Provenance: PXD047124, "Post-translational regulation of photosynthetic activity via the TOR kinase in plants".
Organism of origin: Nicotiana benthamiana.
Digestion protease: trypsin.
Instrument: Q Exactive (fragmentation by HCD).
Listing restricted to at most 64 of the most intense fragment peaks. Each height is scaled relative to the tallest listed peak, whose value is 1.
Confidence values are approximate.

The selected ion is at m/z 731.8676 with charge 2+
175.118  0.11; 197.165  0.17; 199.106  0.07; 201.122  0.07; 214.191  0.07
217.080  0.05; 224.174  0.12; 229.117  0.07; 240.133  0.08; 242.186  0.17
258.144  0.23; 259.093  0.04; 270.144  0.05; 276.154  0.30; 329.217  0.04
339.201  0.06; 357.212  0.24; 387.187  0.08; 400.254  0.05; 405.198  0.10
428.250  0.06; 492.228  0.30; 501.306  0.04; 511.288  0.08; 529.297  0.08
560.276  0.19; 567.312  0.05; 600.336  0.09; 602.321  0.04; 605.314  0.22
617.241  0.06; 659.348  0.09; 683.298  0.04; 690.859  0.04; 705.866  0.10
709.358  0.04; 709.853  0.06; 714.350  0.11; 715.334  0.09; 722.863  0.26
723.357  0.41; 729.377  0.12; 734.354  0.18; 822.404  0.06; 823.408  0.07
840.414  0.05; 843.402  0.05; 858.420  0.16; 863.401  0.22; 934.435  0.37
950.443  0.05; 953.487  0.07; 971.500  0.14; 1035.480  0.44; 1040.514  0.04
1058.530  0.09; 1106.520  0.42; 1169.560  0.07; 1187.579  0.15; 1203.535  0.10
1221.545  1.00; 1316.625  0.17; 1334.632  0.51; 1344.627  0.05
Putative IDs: {"KLDATAEELSEEK": "high, 99%"}
Formula: C61H103N15O26 | Calculated monoisotopic mass: 1461.7199 Da | Intensity explained: 82% | Measured neutral mass: 1461.721 Da
Identified fragments: 1221.545 is y11 | 1334.632 is y12 | 1035.480 is y9 | 1106.520 is y10 | 723.357 is precursor-NH3^2 | 934.435 is y8 | 492.228 is y4 | 276.154 is y2 | 722.863 is precursor-H2O^2 | 357.212 is b3 | 258.144 is y2-H2O | 863.401 is y7 | 605.314 is y5 | 734.354 is y6 | 1316.625 is b12 | 242.186 is b2 | 858.420 is b8 | 1187.579 is b11 | 971.500 is b9 | 729.377 is b7 | 224.174 is b2-H2O | 405.198 is y3 | 1203.535 is y11-H2O | 1058.530 is b10 | 600.336 is b6 | 529.297 is b5 | 511.288 is b5-H2O | 387.187 is y3-H2O | 1169.560 is b11-H2O | 229.117 is int(LD) | 201.122 is int(LS) | 953.487 is b9-H2O | 214.191 is a2 | 428.250 is b4 | 339.201 is b3-H2O | 400.254 is a4 | 840.414 is b8-H2O | 217.080 is int(SE) | 329.217 is a3 | 501.306 is a5 | 259.093 is int(EE) | 1040.514 is b10-H2O